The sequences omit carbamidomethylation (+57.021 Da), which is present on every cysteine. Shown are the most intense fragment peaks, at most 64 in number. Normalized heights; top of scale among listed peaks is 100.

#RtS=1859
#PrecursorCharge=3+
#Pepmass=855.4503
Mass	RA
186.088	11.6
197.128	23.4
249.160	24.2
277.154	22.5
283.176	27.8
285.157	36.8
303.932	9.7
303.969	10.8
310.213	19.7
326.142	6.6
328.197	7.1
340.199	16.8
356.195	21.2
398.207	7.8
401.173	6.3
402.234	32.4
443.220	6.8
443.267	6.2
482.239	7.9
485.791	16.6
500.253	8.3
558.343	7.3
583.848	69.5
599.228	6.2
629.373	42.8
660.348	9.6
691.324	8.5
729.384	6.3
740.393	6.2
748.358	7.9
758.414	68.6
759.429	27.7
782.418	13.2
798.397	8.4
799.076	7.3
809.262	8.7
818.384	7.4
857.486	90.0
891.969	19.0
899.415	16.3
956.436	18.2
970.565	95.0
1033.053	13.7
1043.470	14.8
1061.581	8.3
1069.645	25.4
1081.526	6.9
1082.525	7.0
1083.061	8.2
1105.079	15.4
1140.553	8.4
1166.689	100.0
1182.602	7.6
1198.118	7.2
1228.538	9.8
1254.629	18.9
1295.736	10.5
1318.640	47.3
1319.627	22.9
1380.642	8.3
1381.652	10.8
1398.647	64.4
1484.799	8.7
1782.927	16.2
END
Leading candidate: AVNASGPGKPSDTSEPVLVEARPGTK
Confidence: firm
Modifications: none; Intensity explained: 72%; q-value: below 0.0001; Protein: Myomesin 2 (Myom2, Q14BI5); Residues: 889-914
Annotated peaks:
* 1166.69 = y11
* 970.57 = y9
* 857.49 = y8
* 583.85 = y11^2
* 758.41 = y7
* 1398.65 = b15
* 629.37 = y6
* 285.16 = b3
* 402.23 = y4
* 283.18 = internal PGK
* 1069.65 = y10
* 197.13 = internal PV
* 356.20 = b4
* 310.21 = internal PVL
* 891.97 = y17^2
* 340.20 = internal GPGK
* 485.79 = y9^2
* 1782.93 = y17
* 1105.08 = y22^2
* 1033.05 = y20^2
* 782.42 = b9
* 186.09 = internal NA
* 1381.65 = b15-H2O isotope
* 1295.74 = y12
* 691.32 = b15-NH3^2
* 500.25 = b6
* 1061.58 = y21^2
* 1380.64 = b15-H2O
* 748.36 = b16^2
* 482.24 = b6-H2O
* 558.34 = y5
* 328.20 = a4
* 1082.53 = b12 isotope
* 1081.53 = b12
* 443.22 = b5
* 740.39 = y7-H2O

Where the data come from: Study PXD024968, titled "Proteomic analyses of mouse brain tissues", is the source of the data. Species of origin: Mus musculus. For digestion, trypsin was used. Which instrument and fragmentation? Q Exactive HF and HCD.